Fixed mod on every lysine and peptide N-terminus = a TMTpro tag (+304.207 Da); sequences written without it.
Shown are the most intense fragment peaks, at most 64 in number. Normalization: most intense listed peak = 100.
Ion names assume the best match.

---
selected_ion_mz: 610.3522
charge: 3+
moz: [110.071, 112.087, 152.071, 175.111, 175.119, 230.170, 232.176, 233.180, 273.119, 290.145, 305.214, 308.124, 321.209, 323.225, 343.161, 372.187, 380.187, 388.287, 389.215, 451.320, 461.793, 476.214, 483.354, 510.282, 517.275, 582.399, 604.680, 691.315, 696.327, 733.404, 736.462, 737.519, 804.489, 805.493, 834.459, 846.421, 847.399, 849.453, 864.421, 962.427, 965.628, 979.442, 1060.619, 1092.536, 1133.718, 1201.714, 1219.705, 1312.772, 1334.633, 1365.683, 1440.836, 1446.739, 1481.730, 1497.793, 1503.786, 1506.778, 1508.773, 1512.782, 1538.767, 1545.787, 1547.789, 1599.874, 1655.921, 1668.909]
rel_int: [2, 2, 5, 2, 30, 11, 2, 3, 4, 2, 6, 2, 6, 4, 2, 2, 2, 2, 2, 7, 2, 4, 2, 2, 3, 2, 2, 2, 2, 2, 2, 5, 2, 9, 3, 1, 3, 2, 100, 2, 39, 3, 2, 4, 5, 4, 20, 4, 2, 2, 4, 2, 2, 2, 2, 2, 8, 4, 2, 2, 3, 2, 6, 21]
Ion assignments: none made
Putative peptide: none found
Neutral mass: 1828.035 Da

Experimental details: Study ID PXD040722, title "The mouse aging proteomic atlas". Sample species: Mus musculus. Sample details: strain: C57BL/6J; genotype: wild type; mixed in run: ages 6, 15, 24 and 30 months. Digest: trypsin. MS/MS acquired on Orbitrap Fusion Lumos.